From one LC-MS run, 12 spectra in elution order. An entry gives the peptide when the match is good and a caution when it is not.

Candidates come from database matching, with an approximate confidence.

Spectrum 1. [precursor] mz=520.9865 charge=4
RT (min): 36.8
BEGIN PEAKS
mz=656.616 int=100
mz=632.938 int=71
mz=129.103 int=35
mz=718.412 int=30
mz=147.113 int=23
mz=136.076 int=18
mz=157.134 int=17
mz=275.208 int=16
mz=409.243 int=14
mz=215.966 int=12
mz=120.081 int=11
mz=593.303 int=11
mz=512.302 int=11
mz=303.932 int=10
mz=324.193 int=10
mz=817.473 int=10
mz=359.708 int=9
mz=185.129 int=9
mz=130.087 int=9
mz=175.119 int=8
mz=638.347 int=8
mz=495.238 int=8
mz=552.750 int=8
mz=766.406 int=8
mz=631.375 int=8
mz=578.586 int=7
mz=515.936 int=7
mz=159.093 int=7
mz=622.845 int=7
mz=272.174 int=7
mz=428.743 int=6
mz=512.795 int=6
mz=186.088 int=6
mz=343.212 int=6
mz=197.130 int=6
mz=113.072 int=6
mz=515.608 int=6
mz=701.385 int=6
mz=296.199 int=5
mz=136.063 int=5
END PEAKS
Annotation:
175.119,y1
495.238,y8++
552.750,y9++
578.586,y14+++
632.938,y15+++
656.616,y16+++
185.129,b2
157.134,a2
136.076,imm Y
Candidate sequences:
1. IAYQRN[Deamidated]DDDEEEAARER, probability 55%
2. IAYQ[Deamidated]RNDDDEEEAARER, probability 10%
3. IAYQRNDDDEEEAARER selected as M+1, probability 5%

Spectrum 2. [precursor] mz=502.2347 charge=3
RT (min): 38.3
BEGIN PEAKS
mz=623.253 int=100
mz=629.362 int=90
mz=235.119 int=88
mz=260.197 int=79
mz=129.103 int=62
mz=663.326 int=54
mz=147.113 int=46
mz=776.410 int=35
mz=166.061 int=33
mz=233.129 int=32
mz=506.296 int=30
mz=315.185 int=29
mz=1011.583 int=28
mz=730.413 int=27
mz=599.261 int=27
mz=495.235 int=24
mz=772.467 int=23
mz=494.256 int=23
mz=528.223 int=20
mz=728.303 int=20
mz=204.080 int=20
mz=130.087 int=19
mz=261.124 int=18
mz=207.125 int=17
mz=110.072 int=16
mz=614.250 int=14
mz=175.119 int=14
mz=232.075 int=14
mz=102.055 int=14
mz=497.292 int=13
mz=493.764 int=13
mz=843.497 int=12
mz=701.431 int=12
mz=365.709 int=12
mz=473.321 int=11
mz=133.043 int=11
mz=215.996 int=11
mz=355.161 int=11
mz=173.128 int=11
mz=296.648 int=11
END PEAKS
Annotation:
147.113,y1
260.197,y2
528.223,b4
599.261,b5
728.303,b6
623.253,b10++
129.103,y1-H2O
130.087,y1-NH3
614.250,b10-H2O++
102.055,imm E
133.043,imm C(cam)
Candidate sequences:
1. C[Pyro-carbamidomethyl]REVAENC[Carbamidomethyl]KDIK, probability 35%

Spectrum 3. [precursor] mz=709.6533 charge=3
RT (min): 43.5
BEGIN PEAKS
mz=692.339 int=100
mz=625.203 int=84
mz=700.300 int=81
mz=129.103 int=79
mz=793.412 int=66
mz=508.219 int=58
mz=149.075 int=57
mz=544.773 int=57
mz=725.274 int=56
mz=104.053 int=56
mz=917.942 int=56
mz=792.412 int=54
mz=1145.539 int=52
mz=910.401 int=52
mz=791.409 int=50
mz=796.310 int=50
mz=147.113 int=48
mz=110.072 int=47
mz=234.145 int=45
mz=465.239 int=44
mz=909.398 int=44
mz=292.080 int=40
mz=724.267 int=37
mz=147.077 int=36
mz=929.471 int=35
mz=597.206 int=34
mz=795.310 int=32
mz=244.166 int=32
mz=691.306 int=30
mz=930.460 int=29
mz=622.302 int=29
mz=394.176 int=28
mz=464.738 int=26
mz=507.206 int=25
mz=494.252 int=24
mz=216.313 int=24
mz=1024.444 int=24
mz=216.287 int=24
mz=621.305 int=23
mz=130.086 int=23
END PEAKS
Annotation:
147.113,y1
244.166,y2
929.471,y8
465.239,y8++
1145.539,y10
917.942,y17++
292.080,b2
129.103,y1-H2O
130.086,y1-NH3
104.053,imm M
Candidate sequences:
1. MC[Carbamidomethyl]SSSDTLVSEGEENQKPK selected as M+1, probability 90%

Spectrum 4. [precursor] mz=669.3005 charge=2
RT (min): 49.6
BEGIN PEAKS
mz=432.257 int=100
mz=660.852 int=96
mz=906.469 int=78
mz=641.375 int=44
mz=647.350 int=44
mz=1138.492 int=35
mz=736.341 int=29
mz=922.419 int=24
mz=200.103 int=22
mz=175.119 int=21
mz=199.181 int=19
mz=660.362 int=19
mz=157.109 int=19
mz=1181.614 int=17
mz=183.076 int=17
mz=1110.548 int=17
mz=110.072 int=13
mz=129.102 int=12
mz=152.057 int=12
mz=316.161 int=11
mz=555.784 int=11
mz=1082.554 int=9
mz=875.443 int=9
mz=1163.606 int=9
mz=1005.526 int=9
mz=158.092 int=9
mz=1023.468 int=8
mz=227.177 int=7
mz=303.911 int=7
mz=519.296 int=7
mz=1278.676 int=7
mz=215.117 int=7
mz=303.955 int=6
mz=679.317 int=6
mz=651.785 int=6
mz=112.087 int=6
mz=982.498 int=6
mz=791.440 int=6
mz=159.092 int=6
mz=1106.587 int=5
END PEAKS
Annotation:
175.119,y1
519.296,y5
679.317,y6
736.341,y7
922.419,y8
1023.468,y9
1138.492,y10
200.103,b2
157.109,y1-H2O
158.092,y1-NH3
183.076,b2-NH3
112.087,imm R-NH3
159.092,imm W
Candidate sequences:
1. AQN[Deamidated]TWGC[Carbamidomethyl]GSSLR, probability 99%

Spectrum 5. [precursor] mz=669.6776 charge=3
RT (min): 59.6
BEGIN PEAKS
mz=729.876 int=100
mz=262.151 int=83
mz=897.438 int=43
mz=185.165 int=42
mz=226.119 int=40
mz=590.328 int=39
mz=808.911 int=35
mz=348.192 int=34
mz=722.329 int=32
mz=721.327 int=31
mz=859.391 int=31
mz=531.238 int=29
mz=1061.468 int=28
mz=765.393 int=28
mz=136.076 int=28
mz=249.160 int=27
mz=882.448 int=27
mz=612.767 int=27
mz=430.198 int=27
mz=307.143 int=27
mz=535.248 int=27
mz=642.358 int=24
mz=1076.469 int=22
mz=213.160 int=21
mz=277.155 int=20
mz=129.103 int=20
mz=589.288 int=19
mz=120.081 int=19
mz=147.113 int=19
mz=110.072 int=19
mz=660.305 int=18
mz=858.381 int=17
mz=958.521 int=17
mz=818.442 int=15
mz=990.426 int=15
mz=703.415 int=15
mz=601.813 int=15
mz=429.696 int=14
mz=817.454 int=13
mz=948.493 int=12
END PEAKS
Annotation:
147.113,y1
958.521,y9
729.876,y15++
765.393,y16++
808.911,y17++
882.448,y18++
129.103,y1-H2O
226.119,b3-H2O
120.081,imm F
Candidate sequences:
1. GSVFSAPSASGTPN[Deamidated]KETAGLK, probability 80%

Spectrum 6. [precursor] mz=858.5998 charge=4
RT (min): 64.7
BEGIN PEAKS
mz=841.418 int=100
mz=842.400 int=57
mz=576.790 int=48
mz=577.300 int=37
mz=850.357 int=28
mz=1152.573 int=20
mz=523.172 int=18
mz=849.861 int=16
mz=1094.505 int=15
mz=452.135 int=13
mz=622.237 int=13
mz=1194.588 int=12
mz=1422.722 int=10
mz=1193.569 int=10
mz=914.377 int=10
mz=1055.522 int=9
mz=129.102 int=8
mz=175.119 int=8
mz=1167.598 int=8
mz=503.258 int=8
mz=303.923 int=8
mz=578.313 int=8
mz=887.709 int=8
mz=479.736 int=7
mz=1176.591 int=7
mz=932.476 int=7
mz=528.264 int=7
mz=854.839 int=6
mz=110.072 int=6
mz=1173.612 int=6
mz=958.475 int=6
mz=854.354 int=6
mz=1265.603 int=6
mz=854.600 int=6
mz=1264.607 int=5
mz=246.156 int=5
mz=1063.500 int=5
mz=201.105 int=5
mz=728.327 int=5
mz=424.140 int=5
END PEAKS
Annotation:
728.327,y12++
914.377,y15++
129.102,y1-H2O
854.354,precursor-NH3++++
110.072,imm H
854.600,precursor-NH3++++ M+1
Candidate sequences:
1. C[Carbamidomethyl]ETN[Ammonia-loss]HFGFGPEGC[Carbamidomethyl]KPC[Carbamidomethyl]DC[Carbamidomethyl]HHEGSLSLQC[Carbamidomethyl]K, probability 30%

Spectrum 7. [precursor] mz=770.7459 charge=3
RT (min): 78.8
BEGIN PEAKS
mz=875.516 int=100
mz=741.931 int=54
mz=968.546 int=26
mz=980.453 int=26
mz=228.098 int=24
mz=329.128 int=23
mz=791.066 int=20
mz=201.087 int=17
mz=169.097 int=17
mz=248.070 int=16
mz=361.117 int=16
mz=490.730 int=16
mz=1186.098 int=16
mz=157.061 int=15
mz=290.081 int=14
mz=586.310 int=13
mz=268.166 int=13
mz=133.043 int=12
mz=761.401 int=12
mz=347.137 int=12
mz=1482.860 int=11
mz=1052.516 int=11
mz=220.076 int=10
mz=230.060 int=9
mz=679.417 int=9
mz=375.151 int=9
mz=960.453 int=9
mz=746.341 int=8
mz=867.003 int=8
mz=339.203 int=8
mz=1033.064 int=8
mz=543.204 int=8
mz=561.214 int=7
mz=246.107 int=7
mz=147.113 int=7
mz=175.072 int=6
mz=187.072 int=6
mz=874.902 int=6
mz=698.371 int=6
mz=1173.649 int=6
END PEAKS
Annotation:
147.113,y1
679.417,y6
1173.649,y10
1482.860,y13
741.931,y13++
875.516,y16++
968.546,y18++
1033.064,y19++
175.072,b2
246.107,b3
375.151,b4
561.214,b6
867.003,y16-NH3++
157.061,b2-H2O
228.098,b3-H2O
543.204,b6-H2O
169.097,internal-PA
187.072,internal-EG
201.087,internal-AE
268.166,internal-PAV
339.203,internal-QPL
Candidate sequences:
1. SSAEGEPAVPVLSNHRPPQPLK, probability 90%

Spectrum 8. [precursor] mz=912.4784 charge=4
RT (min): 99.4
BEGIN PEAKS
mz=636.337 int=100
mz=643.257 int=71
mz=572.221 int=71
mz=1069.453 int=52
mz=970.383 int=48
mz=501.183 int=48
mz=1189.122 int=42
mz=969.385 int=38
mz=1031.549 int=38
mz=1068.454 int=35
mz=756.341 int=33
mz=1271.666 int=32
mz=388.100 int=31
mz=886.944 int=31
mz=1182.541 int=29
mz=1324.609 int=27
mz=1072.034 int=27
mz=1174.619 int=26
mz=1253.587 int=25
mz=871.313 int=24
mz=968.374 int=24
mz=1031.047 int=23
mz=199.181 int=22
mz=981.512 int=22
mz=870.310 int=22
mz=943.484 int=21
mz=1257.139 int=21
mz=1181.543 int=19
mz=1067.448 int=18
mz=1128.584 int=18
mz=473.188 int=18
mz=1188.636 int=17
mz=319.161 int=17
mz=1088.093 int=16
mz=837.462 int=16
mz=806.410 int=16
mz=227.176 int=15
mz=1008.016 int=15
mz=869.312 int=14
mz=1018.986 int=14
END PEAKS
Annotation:
319.161,y3
806.410,y7
1174.619,y11
1271.666,y12
636.337,y12++
837.462,b15++
981.512,b17++
1031.047,b18++
1188.636,b21++
1031.549,b18++ M+1
Candidate sequences:
1. LQDVHVAEGEKLLLQC[Carbamidomethyl]QVISDPPATVTWSLN[Deamidated]GK, probability 50%

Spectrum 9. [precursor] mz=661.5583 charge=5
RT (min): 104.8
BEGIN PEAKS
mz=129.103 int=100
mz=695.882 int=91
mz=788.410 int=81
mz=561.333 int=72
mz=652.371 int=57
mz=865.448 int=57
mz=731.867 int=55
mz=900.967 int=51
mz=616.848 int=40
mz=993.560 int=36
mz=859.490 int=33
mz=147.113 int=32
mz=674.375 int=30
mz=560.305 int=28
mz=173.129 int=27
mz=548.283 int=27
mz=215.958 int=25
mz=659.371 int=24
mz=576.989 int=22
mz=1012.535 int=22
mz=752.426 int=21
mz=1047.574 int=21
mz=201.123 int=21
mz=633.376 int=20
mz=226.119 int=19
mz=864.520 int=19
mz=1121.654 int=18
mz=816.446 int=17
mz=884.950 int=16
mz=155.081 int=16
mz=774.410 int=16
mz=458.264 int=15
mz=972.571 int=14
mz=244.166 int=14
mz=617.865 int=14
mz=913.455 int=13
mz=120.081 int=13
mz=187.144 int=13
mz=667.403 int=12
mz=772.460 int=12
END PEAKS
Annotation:
667.403,y5
652.371,y11++
695.882,y12++
752.426,y13++
816.446,y15++
576.989,y16+++
560.305,b12++
616.848,b13++
731.867,b15++
788.410,b16++
865.448,b18++
900.967,b19++
155.081,internal-PG
173.129,internal-LS-CO
201.123,internal-LS
226.119,internal-PGA
Candidate sequences:
1. KVADALANAAGHLDDLPGALSALSDLHAHK[Carbamyl]LR, probability 35%

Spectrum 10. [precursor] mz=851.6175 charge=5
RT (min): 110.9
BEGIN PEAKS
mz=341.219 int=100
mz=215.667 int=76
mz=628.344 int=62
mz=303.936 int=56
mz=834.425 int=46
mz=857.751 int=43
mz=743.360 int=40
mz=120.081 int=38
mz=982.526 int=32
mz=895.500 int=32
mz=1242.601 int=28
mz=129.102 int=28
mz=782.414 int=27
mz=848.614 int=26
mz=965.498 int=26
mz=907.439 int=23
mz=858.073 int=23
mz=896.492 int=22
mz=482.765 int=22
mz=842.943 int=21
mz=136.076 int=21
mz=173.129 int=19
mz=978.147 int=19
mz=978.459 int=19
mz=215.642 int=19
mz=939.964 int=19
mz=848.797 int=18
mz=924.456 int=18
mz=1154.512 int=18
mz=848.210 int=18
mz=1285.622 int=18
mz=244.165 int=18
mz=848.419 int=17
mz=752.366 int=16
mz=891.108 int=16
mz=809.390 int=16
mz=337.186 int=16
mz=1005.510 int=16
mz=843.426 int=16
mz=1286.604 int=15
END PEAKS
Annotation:
244.165,y2
341.219,y3
1285.622,y22++
628.344,b6
782.414,b8
895.500,b9
982.526,b10
129.102,y1-H2O
965.498,b10-NH3
482.765,b10-H2O++
848.210,precursor-NH3^5
120.081,imm F
Candidate sequences:
1. RPATTTPGLSLN[Deamidated]NC[Carbamidomethyl]TVSPVC[Carbamidomethyl]HLIMDSLFSQC[Carbamidomethyl]HAFVPPK, probability 25%
2. RPATTTPGLSLNN[Deamidated]C[Carbamidomethyl]TVSPVC[Carbamidomethyl]HLIMDSLFSQC[Carbamidomethyl]HAFVPPK, probability 20%
Same sequence; the site is what is uncertain.

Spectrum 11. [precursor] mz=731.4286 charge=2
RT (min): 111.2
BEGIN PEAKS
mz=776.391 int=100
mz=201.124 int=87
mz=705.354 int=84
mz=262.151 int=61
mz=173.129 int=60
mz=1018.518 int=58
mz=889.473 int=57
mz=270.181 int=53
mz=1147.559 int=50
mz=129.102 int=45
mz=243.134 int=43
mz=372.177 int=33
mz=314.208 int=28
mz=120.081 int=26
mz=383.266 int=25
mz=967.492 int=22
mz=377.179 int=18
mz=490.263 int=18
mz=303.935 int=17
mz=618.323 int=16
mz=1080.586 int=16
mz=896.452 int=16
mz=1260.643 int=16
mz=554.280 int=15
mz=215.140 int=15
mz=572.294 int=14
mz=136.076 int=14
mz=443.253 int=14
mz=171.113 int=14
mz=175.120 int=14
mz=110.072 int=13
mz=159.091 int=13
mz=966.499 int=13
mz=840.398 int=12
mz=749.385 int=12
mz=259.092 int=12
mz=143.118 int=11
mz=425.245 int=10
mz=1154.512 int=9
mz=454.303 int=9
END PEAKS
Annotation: no assignments
Candidate sequences: no confident match

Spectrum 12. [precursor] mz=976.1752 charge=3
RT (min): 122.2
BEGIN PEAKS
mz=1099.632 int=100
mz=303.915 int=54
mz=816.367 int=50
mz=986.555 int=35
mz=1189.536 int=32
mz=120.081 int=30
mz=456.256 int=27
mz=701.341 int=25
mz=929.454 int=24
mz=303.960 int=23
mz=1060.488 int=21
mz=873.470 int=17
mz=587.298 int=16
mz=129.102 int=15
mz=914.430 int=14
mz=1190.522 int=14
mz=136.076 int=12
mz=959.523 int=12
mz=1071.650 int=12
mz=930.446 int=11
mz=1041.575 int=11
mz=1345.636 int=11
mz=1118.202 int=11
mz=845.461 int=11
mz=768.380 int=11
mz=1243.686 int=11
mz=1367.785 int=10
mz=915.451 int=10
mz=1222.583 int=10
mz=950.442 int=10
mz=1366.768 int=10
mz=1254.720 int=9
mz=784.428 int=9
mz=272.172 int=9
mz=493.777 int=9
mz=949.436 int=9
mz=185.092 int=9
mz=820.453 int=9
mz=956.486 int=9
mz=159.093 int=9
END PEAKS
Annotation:
272.172,y2
456.256,y4
587.298,y5
701.341,y6
816.367,y7
929.454,y8
1060.488,y9
1189.536,y10
1345.636,y12
914.430,y17++
873.470,b7
986.555,b8
493.777,b8++
1099.632,b9
185.092,internal-PS
120.081,imm F
Candidate sequences:
1. RVPFMELIIPGITNGVEMLN[Deamidated]NMPSPR, probability 95%

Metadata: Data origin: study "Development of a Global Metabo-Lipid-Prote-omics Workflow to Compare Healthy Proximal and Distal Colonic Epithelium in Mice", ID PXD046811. Sample: Mus musculus. Sample conditions: genotype: wild type; health: healthy. Proteins were proteolysed with trypsin. The peptide ions were fragmented by HCD; the mass spectrometer was Q Exactive HF-X.